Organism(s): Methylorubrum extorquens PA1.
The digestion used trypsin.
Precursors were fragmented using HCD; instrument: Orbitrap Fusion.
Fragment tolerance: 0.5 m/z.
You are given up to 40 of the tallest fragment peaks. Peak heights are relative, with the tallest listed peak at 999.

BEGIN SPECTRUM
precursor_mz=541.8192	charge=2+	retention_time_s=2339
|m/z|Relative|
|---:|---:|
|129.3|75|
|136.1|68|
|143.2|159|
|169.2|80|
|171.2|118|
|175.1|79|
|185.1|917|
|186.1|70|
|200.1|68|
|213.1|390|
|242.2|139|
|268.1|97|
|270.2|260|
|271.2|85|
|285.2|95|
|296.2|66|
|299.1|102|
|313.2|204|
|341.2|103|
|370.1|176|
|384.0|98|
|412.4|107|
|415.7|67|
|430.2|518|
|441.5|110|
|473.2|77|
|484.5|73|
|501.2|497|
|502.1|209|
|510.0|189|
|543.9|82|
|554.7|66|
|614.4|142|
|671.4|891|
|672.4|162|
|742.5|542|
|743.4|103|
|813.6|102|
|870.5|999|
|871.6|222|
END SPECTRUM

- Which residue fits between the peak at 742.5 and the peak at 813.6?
  Difference 71.1, in line with alanine (A) (residue mass 71.0).

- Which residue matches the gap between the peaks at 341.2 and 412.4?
  Between the peaks lies a gap of 71.2, matching alanine (A), for which the residue mass is 71.0.

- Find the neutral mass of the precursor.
  1081.624 Da. Working: subtract the proton mass 1.00728 from the m/z, then multiply by 2.

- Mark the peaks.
  y1 +R 175.1
y4 +PAS 430.2
y5 +A 501.2
y6 +L 614.4
y7 +G 671.4
y8 +A 742.5
y9 +A 813.6
y10 +G 870.5
b2 +VI 213.1
b3 +G 270.2
b4 +A 341.2
b5 +A 412.4
a2 185.1
a3 242.2
a4 313.2
y5 isotope 502.1
y7 isotope 672.4
y8 isotope 743.4
y10 isotope 871.6

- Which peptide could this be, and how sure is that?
  VIGAAGLAPASR [very high, 99%]

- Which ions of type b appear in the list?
  b2, b3, b4 and b5.

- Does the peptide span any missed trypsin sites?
  Missed cleavages: none.

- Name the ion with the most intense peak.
  The ion y10 accounts for m/z 870.5: the last 10 residues (GAAGLAPASR), charge 1+.

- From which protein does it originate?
  Glucans biosynthesis glucosyltransferase H (TK0001_1867, A0A2N9AMA7), residues 397 to 408; number of other genes with the same peptide: 2.